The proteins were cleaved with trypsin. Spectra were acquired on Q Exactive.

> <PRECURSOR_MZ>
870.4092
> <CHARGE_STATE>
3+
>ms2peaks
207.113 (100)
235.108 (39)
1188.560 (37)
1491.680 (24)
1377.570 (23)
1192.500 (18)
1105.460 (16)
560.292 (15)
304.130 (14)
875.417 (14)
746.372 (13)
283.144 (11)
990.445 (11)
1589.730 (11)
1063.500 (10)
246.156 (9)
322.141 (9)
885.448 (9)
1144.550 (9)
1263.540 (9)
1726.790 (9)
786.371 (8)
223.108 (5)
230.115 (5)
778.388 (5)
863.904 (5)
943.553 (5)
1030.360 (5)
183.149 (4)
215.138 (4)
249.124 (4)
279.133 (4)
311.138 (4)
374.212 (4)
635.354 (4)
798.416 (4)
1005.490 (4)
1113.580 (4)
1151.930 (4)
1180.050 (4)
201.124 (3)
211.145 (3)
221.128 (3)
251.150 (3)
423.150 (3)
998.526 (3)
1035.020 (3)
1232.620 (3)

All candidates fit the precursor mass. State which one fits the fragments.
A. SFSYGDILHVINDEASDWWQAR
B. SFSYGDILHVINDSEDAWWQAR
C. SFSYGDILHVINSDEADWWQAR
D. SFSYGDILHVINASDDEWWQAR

D - SFSYGDILHVINASDDEWWQAR. b and y ion matches: 13 for A, 13 for B, 13 for C and 17 for D.

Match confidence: near certain, 99%
Peak identities: 246.16 = y2; 374.21 = y3; 560.29 = y4; 746.37 = y5; 875.42 = y6; 990.45 = y7; 1105.46 = y8; 1192.50 = y9; 1263.54 = y10; 1377.57 = y11; 1589.73 = y13; 1726.79 = y14; 863.90 = y14^2; 1144.55 = y19^2; 235.11 = b2; 322.14 = b3; 1232.62 = b11; 786.37 = y13-H2O^2; 304.13 = b3-H2O; 207.11 = a2; 251.15 = int LH; 423.15 = int SYGD